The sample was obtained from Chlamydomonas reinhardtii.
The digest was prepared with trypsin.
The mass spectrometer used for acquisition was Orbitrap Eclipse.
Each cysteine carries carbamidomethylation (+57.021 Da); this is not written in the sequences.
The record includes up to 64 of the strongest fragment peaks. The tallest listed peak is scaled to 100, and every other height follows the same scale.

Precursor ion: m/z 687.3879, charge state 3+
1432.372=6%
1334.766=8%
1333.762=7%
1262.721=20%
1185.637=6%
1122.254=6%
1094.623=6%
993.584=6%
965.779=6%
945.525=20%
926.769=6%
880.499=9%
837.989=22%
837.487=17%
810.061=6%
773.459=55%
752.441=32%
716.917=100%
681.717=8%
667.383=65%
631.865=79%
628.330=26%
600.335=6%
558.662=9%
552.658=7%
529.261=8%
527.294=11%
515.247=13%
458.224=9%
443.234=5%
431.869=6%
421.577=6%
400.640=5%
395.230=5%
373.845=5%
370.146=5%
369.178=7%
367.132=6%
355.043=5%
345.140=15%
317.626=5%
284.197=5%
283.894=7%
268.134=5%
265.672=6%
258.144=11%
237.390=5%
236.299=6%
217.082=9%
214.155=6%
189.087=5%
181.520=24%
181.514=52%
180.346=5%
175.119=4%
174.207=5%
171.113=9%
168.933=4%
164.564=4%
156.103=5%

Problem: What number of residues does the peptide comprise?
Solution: 20 residues long.

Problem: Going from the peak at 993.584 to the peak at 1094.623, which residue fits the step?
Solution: Gap of 101.039 observed, consistent with residue mass 101.048 for threonine (T).

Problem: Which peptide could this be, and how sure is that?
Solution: AVSEQIVAPATLQPKPAPSR
Reliability: 0.99

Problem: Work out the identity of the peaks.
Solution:
- 171.113: b2
- 175.119: y1
- 189.087: internal SE-CO
- 217.082: internal SE
- 258.144: b3
- 284.197: internal IVA
- 345.140: internal SEQ
- 369.178: b4-H2O
- 458.224: internal SEQI
- 515.247: b5
- 527.294: y5
- 600.335: a6
- 628.330: b6
- 631.865: y12++
- 667.383: y13++
- 681.717: prec-NH3+++
- 716.917: y14++
- 752.441: y7
- 773.459: y15++
- 837.487: y16++
- 837.989: y16++ iso1
- 880.499: y8
- 945.525: y18++
- 993.584: y9
- 1094.623: y10
- 1262.721: y12
- 1333.762: y13
- 1334.766: y13 iso1

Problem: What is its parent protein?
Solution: Uncharacterized protein (CHLRE_01g034500v5, A0A2K3E742), residues 3547 to 3566.

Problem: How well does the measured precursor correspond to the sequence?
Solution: Taking 687.3881 as the calculated m/z, the error equals -0.3 ppm.